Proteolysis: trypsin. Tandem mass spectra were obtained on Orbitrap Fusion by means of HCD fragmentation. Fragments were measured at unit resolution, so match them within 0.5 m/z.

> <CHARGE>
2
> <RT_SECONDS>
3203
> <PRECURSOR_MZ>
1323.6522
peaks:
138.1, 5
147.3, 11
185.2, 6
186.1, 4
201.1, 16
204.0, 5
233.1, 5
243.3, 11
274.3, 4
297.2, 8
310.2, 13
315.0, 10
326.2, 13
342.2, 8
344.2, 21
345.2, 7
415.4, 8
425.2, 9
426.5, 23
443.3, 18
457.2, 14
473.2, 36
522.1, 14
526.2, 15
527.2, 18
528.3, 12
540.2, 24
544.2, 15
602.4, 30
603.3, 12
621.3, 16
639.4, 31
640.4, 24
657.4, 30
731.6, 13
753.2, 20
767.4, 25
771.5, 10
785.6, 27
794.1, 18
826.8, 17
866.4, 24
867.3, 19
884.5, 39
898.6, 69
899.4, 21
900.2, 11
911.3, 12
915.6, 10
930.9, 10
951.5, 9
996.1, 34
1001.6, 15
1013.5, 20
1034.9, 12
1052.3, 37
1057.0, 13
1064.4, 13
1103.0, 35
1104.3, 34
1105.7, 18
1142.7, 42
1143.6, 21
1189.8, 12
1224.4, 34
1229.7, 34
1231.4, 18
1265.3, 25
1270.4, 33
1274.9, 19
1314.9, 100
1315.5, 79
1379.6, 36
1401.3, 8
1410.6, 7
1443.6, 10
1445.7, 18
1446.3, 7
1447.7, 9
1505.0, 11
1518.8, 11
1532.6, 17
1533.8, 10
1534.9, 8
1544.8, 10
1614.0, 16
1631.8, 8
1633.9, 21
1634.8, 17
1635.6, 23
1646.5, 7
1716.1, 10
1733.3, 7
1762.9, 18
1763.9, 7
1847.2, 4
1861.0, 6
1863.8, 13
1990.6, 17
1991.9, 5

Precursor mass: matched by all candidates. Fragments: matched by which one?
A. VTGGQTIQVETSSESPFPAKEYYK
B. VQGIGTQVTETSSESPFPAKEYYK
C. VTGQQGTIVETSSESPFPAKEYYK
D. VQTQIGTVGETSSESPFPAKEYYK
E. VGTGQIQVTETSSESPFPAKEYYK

Option A: VTGGQTIQVETSSESPFPAKEYYK. b and y ions matched: 22 for A, 15 for B, 16 for C, 15 for D and 18 for E.

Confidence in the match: secure, 99%
Peaks accounted for:
y1 147.3
b2 201.1
b4-18 297.2
y2 310.2
a5 415.4
b5-18 425.2
b5 443.3
y3 473.2
b6-18 526.2
b6-17 527.2
b6 544.2
y4 602.4
y4+i 603.3
b7-18 639.4
b7 657.4
b8-18 767.4
b9 884.5
y7 898.6
y7+i 899.4
b10 1013.5
y18^2 1052.3
y19^2 1103.0
y9 1142.7
y9+i 1143.6
y10 1229.7
y23-18^2 1265.3
precursor-18^2 1314.9
precursor-17^2 1315.5
y12 1445.7
y14 1633.9
y14+i 1634.8
y15 1762.9
y15+i 1763.9